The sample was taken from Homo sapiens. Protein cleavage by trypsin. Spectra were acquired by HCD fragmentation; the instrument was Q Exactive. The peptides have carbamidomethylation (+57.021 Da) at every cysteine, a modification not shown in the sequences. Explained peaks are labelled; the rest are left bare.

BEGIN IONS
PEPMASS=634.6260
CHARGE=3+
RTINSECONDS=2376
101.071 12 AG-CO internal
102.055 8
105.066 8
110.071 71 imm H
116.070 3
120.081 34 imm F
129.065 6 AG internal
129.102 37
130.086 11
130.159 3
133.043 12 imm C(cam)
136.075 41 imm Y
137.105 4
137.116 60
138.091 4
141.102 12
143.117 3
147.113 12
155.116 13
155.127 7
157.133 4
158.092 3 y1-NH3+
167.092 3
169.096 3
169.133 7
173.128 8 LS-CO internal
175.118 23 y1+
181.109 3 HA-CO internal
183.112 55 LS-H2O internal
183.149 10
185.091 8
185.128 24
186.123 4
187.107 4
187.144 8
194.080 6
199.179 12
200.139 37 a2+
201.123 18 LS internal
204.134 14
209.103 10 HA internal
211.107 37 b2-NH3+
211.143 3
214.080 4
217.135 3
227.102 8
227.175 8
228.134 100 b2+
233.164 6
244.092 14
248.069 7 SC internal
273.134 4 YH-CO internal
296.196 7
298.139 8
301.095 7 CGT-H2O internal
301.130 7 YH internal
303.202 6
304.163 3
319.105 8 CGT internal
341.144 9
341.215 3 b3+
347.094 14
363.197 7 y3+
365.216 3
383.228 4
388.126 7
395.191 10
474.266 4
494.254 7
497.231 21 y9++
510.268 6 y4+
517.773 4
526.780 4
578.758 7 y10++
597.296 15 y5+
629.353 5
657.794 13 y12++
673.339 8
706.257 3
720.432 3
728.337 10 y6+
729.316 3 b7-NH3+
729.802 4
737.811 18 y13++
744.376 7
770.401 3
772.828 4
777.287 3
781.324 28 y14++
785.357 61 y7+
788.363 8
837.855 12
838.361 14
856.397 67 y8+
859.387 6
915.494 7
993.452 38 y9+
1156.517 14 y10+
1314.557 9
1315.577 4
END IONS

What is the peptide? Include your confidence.
LNLSCGTYHAGMSFSTR
Posterior probability: 0.99

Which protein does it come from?
Bifunctional 3'-5' exonuclease/ATP-dependent helicase WRN (WRN, Q14191), residues 787 to 803.

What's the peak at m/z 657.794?
m/z 657.794 corresponds to y12++, i.e. the last 12 residues (GTYHAGMSFSTR), charge 2+.